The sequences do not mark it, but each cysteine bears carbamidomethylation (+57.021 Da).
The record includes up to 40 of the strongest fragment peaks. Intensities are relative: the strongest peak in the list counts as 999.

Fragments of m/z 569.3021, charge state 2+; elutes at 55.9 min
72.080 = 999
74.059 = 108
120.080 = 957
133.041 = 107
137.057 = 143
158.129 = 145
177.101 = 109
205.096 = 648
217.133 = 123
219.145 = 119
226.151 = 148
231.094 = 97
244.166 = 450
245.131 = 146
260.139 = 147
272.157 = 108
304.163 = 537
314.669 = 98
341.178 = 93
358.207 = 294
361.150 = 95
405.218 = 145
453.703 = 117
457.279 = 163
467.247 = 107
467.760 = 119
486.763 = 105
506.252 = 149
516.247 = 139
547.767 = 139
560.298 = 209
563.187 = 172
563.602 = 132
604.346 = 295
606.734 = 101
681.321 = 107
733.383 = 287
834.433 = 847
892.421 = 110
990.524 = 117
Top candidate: FGVTEFVNPK (confidence 0.99)
Precursor mass error: +2.7 ppm
Bonds covered: 8 of 9
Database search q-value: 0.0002
Protein match: Alcohol dehydrogenase 1 (L484_000865, W9SL73)
Location: 239-248
Ion assignments: 72.080 is imm(V) | 74.059 is imm(T) | 120.080 is imm(F) | 177.101 is a2 | 205.096 is b2 | 244.166 is y2 | 304.163 is b3 | 341.178 is y3-NH3 | 358.207 is y3 | 405.218 is b4 | 457.279 is y4 | 467.247 is y8++ | 486.763 is y9-H2O++ | 516.247 is b5-H2O | 560.298 is p-H2O++ | 604.346 is y5 | 681.321 is b6 | 733.383 is y6 | 834.433 is y7 | 990.524 is y9

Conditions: Taxon: Morus alba. The sample: material: suspension culture cells; extract: total protein, phenol extraction, tryptic digest. The sample was digested using trypsin. Precursors were fragmented using CID; instrument: 6550 iFunnel Q-TOF LC/MS.